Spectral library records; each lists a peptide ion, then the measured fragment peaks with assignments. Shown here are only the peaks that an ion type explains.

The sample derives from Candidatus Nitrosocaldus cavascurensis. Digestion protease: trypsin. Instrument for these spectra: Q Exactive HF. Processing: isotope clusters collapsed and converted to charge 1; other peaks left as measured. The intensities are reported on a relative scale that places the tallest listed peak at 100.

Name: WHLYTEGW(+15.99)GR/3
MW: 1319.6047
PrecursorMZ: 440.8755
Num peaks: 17
102.055 45 imm. E
110.071 12 imm. H
136.076 47 imm. Y
158.092 10 y1-NH3
159.092 20 imm. W
175.119 37 y1
232.140 50 y2
251.150 10 int. HL
324.145 68 b2
416.204 27 y3-H2O
434.214 24 y3
437.229 52 b3
473.227 16 y4-H2O
491.236 100 y4
602.267 25 y5-H2O
620.279 26 y5
683.329 21 b5-H2O
Confidence in the match: 90%

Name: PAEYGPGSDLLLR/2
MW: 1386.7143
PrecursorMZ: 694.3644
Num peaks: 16
141.102 35 a2
169.097 55 b2
175.119 17 y1
288.202 8 y2
298.140 58 b3
433.208 16 a4
435.754 15 y8++
461.203 13 b4
514.369 16 y4
685.354 9 parent-H2O++
716.434 7 y6
870.502 83 y8
927.523 100 y9
1090.583 50 y10
1219.629 34 y11
1290.662 12 y12
Confidence in the match: 99%